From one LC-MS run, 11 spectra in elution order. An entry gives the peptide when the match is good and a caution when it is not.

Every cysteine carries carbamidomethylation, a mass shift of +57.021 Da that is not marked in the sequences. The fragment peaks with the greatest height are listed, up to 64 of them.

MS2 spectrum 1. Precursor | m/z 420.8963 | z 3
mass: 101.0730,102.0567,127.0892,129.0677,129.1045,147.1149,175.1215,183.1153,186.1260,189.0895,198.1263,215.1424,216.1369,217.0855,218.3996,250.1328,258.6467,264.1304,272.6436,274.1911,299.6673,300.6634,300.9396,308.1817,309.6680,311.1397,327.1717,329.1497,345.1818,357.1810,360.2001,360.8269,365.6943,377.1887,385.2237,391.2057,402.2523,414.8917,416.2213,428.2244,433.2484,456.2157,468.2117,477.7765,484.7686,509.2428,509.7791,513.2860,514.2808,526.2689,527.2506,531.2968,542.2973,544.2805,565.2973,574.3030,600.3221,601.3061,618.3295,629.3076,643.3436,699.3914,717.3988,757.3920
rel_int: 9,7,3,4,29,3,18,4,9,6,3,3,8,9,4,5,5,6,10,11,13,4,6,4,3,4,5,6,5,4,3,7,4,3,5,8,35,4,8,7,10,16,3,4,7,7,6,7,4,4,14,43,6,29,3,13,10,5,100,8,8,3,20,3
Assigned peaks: 175.1215 [y1 +R], 274.1911 [y2 +V], 402.2523 [y3 +Q], 531.2968 [y4 +E], 618.3295 [y5 +S], 309.6680 [y5 2+], 717.3988 [y6 +V], 216.1369 [b2 +SK], 345.1818 [b3 +E], 416.2213 [b4 +A], 544.2805 [b5 +Q], 272.6436 [b5 2+], 643.3436 [b6 +V], 365.6943 [b7 2+ +S], 385.2237 [y3-NH3], 513.2860 [y4-H2O], 600.3221 [y5-H2O], 601.3061 [y5-NH3], 300.6634 [y5-H2O 2+], 699.3914 [y6-H2O], 198.1263 [b2-H2O], 327.1717 [b3-H2O], 526.2689 [b5-H2O], 527.2506 [b5-NH3], 264.1304 [b5-NH3 2+], 357.1810 [b7-NH3 2+], 414.8917 [prec-H2O 3+], 189.0895 [internal SE-CO], 217.0855 [internal SE], 311.1397 [internal EAQ-H2O], 329.1497 [internal EAQ], 101.0730 [imm. Q], 102.0567 [imm. E]
Best hit: SKEAQVSEQVR - almost certain, 98%
Calculated mass: 1259.6470 Da; Share of listed intensity explained: 66%; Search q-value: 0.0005

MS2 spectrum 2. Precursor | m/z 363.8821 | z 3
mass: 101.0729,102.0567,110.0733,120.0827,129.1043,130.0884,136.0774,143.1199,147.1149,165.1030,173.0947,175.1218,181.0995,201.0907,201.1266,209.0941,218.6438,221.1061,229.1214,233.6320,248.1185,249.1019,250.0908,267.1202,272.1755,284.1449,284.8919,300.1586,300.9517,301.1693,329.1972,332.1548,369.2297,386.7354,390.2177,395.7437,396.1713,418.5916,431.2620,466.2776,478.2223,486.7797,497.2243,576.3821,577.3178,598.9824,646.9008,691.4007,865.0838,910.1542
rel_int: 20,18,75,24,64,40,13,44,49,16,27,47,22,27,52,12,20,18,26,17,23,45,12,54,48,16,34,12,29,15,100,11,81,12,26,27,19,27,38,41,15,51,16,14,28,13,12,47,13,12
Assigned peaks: 147.1149 [y1 +K], 576.3821 [y5], 691.4007 [y6 +D], 395.7437 [y7 2+ +V], 431.2620 [y8 2+ +A], 229.1214 [b2 +VE], 300.1586 [b3 +A], 129.1043 [y1-H2O], 130.0884 [y1-NH3], 386.7354 [y7-H2O 2+], 486.7797 [y9-H2O 2+], 201.1266 [a2], 102.0567 [imm. E]
Best hit: VEAVDKTTVK - almost certain, 99%
Calculated mass: 1088.6077 Da; Share of listed intensity explained: 30%; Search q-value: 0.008

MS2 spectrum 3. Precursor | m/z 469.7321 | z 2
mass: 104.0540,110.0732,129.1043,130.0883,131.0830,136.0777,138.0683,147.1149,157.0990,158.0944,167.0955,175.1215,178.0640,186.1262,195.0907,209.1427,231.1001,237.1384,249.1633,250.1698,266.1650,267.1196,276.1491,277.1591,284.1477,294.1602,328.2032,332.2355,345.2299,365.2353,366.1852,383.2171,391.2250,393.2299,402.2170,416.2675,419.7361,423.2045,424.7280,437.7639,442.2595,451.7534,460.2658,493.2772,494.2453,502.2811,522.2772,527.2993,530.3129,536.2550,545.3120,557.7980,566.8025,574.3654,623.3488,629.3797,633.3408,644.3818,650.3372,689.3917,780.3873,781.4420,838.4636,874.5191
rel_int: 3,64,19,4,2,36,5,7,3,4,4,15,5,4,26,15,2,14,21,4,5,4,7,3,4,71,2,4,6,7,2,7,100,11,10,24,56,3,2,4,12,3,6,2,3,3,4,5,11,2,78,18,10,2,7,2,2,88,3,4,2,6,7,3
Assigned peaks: 147.1149 [y1 +K], 536.2550 [y4 +NQM(+15.99)], 780.3873 [y6 +MI], 130.0883 [y1-NH3], 131.0830 [a2], 104.0540 [imm. M]
Best hit: ASMINQM(+15.99)K - about even, 55% / ASM(+15.99)INQMK - less likely, 35%
Same sequence; the site is what is uncertain.

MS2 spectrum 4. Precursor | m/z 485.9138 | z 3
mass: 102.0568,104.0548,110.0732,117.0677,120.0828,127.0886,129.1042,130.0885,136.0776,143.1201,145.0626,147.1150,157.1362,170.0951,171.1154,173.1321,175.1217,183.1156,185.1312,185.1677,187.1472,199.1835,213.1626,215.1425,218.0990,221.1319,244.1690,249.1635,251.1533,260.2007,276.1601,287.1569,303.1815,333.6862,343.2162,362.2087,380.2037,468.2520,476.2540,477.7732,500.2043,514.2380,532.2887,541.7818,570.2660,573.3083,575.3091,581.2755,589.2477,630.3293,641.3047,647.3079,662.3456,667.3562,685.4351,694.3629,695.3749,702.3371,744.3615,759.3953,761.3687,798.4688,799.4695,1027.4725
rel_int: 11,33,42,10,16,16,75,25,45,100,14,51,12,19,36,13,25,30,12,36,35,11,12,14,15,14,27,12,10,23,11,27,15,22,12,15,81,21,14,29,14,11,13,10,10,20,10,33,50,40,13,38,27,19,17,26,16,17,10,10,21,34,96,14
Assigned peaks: 147.1150 [y1 +K], 589.2477 [b5], 702.3371 [b6 +I], 130.0885 [y1-NH3], 104.0548 [imm. M], 110.0732 [imm. H]
Best hit: DREMGINNIEHK - highly likely, 90%
Calculated mass: 1454.6936 Da; Share of listed intensity explained: 13%; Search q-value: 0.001

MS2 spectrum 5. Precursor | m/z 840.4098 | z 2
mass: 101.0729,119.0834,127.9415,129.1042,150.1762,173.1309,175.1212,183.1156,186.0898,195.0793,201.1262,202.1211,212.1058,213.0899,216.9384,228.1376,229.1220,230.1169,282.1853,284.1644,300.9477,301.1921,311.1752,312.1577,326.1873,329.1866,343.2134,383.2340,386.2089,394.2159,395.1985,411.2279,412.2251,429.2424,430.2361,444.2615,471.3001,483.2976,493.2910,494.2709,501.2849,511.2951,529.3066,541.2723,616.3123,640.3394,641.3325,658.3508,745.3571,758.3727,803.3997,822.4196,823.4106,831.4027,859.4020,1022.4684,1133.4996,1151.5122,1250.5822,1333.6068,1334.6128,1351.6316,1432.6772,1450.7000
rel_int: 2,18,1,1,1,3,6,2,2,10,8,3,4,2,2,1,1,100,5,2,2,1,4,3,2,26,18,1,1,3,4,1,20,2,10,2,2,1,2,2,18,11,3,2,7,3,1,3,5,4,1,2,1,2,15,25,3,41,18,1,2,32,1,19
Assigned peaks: 175.1212 [y1 +R], 343.2134 [y3 +PA], 444.2615 [y4 +T], 501.2849 [y5 +G], 616.3123 [y6 +D], 745.3571 [y7 +E], 859.4020 [y8 +N], 1022.4684 [y9 +Y], 1151.5122 [y10 +E], 1250.5822 [y11 +V], 1351.6316 [y12 +T], 1450.7000 [y13 +V], 230.1169 [b2 +TQ], 329.1866 [b3 +V], 430.2361 [b4 +T], 529.3066 [b5 +V], 658.3508 [b6 +E], 326.1873 [y3-NH3], 1133.4996 [y10-H2O], 1334.6128 [y12-NH3], 1432.6772 [y13-H2O], 212.1058 [b2-H2O], 213.0899 [b2-NH3], 311.1752 [b3-H2O], 312.1577 [b3-NH3], 412.2251 [b4-H2O], 511.2951 [b5-H2O], 640.3394 [b6-H2O], 803.3997 [b7-H2O], 202.1211 [a2], 301.1921 [a3], 831.4027 [prec-H2O 2+], 173.1309 [internal VT-CO], 183.1156 [internal VT-H2O], 201.1262 [internal VT], 228.1376 [internal QV], 229.1220 [internal VE], 429.2424 [internal VTVE], 101.0729 [imm. Q]
Best hit: TQVTVEYNEDGTPAR - almost certain, 99%
Calculated mass: 1678.7798 Da; Share of listed intensity explained: 85%; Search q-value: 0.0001

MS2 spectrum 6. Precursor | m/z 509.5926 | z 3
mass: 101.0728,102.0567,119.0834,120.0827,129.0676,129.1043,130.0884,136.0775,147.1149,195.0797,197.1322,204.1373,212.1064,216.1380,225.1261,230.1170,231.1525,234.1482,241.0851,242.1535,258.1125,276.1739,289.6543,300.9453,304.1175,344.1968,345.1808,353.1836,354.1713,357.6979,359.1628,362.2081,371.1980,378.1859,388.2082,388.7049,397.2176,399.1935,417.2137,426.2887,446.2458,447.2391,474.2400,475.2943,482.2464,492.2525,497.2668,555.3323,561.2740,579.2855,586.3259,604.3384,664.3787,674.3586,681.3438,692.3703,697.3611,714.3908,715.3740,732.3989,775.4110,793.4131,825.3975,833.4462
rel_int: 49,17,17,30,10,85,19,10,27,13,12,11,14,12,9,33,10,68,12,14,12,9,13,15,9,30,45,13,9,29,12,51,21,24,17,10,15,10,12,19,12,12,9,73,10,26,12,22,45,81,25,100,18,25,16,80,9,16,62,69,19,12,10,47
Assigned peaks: 147.1149 [y1 +K], 204.1373 [y2 +G], 447.2391 [y4 +GW], 681.3438 [y6 +SF], 825.3975 [y8 +GS], 426.2887 [b4], 555.3323 [b5 +E], 129.1043 [y1-H2O], 130.0884 [y1-NH3], 371.1980 [b7-H2O 2+], 102.0567 [imm. E], 120.0827 [imm. F]
Best hit: RVGIEM(+15.99)GSSFGWGK - highly likely, 90%
Calculated mass: 1525.7347 Da; Share of listed intensity explained: 18%; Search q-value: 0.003
Probably mixed in: KFTDSLTQEIQSK (3+, m/z 508.94): 234.1482 [y2], 276.1739 [b2], 362.2081 [y3], 475.2943 [y4], 492.2525 [b4], 579.2855 [b5], 604.3384 [y5], 692.3703 [b6], 732.3989 [y6], 833.4462 [y7]

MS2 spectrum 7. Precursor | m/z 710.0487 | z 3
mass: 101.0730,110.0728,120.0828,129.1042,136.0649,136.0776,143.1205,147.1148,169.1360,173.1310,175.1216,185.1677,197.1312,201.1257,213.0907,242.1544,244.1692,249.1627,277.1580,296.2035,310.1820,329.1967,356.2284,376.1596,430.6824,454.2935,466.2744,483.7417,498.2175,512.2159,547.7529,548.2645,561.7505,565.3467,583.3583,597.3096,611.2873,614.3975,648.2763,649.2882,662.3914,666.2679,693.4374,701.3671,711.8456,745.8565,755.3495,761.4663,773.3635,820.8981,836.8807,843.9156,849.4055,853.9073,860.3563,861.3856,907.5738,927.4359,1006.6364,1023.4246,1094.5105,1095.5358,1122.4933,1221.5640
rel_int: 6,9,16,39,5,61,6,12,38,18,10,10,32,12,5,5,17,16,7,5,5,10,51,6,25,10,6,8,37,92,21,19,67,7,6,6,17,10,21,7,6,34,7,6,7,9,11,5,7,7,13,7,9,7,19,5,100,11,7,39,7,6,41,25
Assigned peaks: 147.1148 [y1 +K], 614.3975 [y6], 356.2284 [y7 2+ +P], 907.5738 [y9 +PV], 454.2935 [y9 2+], 1006.6364 [y10 +V], 648.2763 [b7], 860.3563 [b9 +PD], 430.6824 [b9 2+], 1023.4246 [b10 +Y], 512.2159 [b10 2+], 1122.4933 [b11 +V], 561.7505 [b11 2+], 1221.5640 [b12 +V], 611.2873 [b12 2+], 129.1042 [y1-H2O], 693.4374 [y7-H2O], 169.1360 [internal VP-CO], 197.1312 [internal VP], 213.0907 [internal PD], 296.2035 [internal VVP], 466.2744 [internal PPGTI], 110.0728 [imm. H], 136.0776 [imm. Y]
Best hit: GMHGHGAPDYVVPVPPGTIVK - highly likely, 90%
Calculated mass: 2127.0935 Da; Share of listed intensity explained: 64%; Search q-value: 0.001

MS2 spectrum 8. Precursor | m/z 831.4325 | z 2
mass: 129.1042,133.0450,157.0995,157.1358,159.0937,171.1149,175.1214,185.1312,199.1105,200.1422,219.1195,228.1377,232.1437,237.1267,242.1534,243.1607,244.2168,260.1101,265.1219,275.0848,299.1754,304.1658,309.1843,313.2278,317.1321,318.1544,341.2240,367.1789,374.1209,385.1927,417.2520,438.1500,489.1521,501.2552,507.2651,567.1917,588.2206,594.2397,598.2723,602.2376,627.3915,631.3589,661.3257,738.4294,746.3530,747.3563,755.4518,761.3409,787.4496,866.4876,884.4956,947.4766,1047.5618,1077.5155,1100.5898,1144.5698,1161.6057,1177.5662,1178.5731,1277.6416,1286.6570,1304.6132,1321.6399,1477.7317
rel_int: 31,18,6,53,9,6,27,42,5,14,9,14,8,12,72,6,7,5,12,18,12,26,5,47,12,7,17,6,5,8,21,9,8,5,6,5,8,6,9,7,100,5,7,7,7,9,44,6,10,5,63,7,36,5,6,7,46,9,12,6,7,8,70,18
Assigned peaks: 175.1214 [y1 +R], 304.1658 [y2 +E], 417.2520 [y3 +L], 627.3915 [y5 +PL], 755.4518 [y6 +Q], 884.4956 [y7 +E], 1047.5618 [y8 +Y], 1161.6057 [y9 +N], 1321.6399 [y10 +C], 661.3257 [y10 2+], 1477.7317 [y12 +GV], 185.1312 [b2 +AI], 242.1534 [b3 +G], 341.2240 [b4 +V], 501.2552 [b5 +C], 738.4294 [y6-NH3], 866.4876 [y7-H2O], 1144.5698 [y9-NH3], 1304.6132 [y10-NH3], 598.2723 [b6-NH3], 761.3409 [b7-NH3], 157.1358 [a2], 313.2278 [a4], 129.1042 [internal GV-CO], 157.0995 [internal GV], 171.1149 [internal IG], 260.1101 [internal VC], 275.0848 [internal CN], 317.1321 [internal GVC], 438.1500 [internal CNY], 567.1917 [internal CNYE], 133.0450 [imm. C(cam)]
Best hit: AIGVCNYEQPLLER - almost certain, 99%
Calculated mass: 1660.8243 Da; Share of listed intensity explained: 77%; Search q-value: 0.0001

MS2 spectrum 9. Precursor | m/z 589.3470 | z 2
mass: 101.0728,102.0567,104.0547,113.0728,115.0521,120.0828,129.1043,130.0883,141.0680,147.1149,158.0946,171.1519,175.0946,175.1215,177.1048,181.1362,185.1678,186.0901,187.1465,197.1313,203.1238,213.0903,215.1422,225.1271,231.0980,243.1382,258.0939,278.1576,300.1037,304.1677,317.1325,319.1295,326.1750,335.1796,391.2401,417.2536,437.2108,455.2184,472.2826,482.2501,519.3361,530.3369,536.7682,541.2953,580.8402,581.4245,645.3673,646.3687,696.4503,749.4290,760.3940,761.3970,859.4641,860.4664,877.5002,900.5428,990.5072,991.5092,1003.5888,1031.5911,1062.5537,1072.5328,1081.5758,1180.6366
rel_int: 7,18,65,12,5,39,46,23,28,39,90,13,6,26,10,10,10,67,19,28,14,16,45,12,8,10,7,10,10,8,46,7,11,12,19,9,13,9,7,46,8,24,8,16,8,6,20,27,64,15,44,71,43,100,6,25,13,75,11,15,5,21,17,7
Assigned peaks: 147.1149 [y1 +K], 278.1576 [y2 +M], 335.1796 [y3 +G], 482.2501 [y4 +F], 581.4245 [b5], 696.4503 [b6 +D], 900.5428 [b8 +FG], 1031.5911 [b9 +M], 129.1043 [y1-H2O], 130.0883 [y1-NH3], 1003.5888 [a9], 580.8402 [prec-NH3 2+], 104.0547 [imm. M], 120.0828 [imm. F]
Best hit: RVVLIDFGMK - highly likely, 90%
Calculated mass: 1176.6689 Da; Share of listed intensity explained: 27%; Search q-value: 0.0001
Probably mixed in: NAMVDDLLER (2+, m/z 588.30): 175.1215 [y1], 186.0901 [b2], 304.1677 [y2], 317.1325 [b3], 417.2536 [y3], 530.3369 [y4], 645.3673 [y5], 760.3940 [y6], 859.4641 [y7], 990.5072 [y8]

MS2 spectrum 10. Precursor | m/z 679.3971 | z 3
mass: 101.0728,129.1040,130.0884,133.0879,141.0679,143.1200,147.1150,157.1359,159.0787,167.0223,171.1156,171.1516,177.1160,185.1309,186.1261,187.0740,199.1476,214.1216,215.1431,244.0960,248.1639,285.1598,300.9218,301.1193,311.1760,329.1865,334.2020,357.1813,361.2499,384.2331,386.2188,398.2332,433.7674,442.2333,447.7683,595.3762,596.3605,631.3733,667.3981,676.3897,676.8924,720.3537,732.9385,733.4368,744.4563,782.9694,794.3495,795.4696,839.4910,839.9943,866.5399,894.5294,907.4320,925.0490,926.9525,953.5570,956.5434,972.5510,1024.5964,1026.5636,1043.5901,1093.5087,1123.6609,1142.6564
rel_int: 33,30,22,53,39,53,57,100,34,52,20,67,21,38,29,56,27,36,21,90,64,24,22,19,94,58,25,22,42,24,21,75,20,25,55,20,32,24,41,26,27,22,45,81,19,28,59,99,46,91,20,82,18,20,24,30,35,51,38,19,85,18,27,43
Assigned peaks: 147.1150 [y1 +K], 631.3733 [y5], 744.4563 [y6 +L], 972.5510 [y8 +NN], 1043.5901 [y9 +A], 1142.6564 [y10 +V], 386.2188 [b3 +TRQ], 596.3605 [b5 +PL], 667.3981 [b6 +A], 334.2020 [b6 2+], 398.2332 [b7 2+ +Q], 894.5294 [b8 +V], 447.7683 [b8 2+], 129.1040 [y1-H2O], 130.0884 [y1-NH3], 1026.5636 [y9-NH3], 676.3897 [y12-H2O 2+], 285.1598 [internal VAN], 384.2331 [internal VVAN], 101.0728 [imm. Q], 676.8924 [y12-H2O 2+ 13C]
Best hit: TRQPLAQVVANNLEELIK - almost certain, 99%
Calculated mass: 2035.1426 Da; Share of listed intensity explained: 31%; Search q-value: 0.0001
Probably mixed in: ADGINVLDIVAHDNLIITK (3+, m/z 678.72): 187.0740 [b2], 244.0960 [b3], 248.1639 [y2], 357.1813 [b4], 361.2499 [y3], 953.5570 [y8], 1024.5964 [y9], 1123.6609 [y10]

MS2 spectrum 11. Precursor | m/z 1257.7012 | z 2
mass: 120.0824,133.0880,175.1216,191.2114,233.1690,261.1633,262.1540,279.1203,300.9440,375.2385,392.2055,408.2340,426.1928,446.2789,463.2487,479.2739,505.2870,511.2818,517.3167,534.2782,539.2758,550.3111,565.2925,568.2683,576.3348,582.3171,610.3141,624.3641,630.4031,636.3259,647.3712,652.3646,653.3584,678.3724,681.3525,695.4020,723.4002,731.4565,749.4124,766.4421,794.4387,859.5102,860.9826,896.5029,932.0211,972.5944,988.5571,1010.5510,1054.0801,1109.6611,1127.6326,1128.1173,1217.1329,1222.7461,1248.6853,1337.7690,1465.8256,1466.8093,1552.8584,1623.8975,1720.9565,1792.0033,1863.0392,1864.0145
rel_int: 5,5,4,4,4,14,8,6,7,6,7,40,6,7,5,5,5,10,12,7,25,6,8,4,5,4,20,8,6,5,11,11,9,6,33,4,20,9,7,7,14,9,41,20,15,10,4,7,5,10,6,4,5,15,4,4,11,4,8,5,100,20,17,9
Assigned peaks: 175.1216 [y1 +R], 262.1540 [y2 +S], 375.2385 [y3 +L], 446.2789 [y4 +A], 517.3167 [y5 +A], 630.4031 [y6 +I], 731.4565 [y7 +T], 859.5102 [y8 +Q], 972.5944 [y9 +L], 1109.6611 [y10 +H], 1222.7461 [y11 +L], 1337.7690 [y12 +D], 1465.8256 [y14 +GA], 1552.8584 [y15 +S], 1623.8975 [y16 +A], 1720.9565 [y17 +P], 860.9826 [y17 2+], 1792.0033 [y18 +A], 896.5029 [y18 2+], 1863.0392 [y19 +A], 932.0211 [y19 2+], 988.5571 [y20 2+ +I], 1054.0801 [y21 2+ +M], 1127.6326 [y22 2+ +F], 261.1633 [b2 +LF], 408.2340 [b3 +F], 539.2758 [b4 +M], 652.3646 [b5 +I], 723.4002 [b6 +A], 794.4387 [b7 +A], 233.1690 [a2], 511.2818 [a4], 624.3641 [a5], 695.4020 [a6], 766.4421 [a7], 1248.6853 [prec-H2O 2+], 279.1203 [internal FM], 392.2055 [internal FMI], 426.1928 [internal FFM], 120.0824 [imm. F]
Best hit: LFFMIAAPASGADLHLQTIAALSR - almost certain, 99%
Calculated mass: 2513.3465 Da; Share of listed intensity explained: 74%; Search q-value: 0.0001

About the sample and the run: Sample conditions: material: bacterial cells; medium: meat simulation medium; time: exponential growth phase. Proteins were subjected to digestion with trypsin. Instrument: Q Exactive HF-X; fragmentation: HCD.